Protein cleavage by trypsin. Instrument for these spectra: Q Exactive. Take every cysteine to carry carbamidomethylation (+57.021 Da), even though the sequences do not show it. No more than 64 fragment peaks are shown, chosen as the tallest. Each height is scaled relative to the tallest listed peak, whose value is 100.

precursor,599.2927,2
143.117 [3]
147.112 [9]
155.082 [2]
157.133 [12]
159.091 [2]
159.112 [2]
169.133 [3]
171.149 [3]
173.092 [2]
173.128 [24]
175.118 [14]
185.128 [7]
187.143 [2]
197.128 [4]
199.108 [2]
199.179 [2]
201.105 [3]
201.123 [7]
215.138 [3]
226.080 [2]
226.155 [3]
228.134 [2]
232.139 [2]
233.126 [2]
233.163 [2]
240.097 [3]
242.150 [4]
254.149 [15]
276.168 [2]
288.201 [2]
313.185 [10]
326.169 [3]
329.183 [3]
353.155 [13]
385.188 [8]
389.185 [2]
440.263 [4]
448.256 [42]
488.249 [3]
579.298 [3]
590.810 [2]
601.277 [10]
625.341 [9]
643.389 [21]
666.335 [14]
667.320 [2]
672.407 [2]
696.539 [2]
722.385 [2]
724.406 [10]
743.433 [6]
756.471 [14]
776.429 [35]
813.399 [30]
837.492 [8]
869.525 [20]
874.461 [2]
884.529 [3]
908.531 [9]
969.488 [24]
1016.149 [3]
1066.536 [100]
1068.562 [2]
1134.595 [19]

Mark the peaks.
m/z 147.112: y1
m/z 448.256: y4
m/z 579.298: y5
m/z 666.335: y6
m/z 813.399: y7
m/z 969.488: y8
m/z 1066.536: y9
m/z 385.188: b3
m/z 601.277: b5-H2O
m/z 201.105: a2
m/z 155.082: internal PG
m/z 226.155: internal PK(fo)-CO
m/z 254.149: internal PK(fo)
m/z 488.249: internal PK(fo)FS

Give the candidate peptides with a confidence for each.
MPK(fo)FSMPGFK
Probability: 0.90
Competing matches: n/a

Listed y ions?
y1, y4, y5, y6, y7, y8 and y9.

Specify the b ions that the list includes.
b3.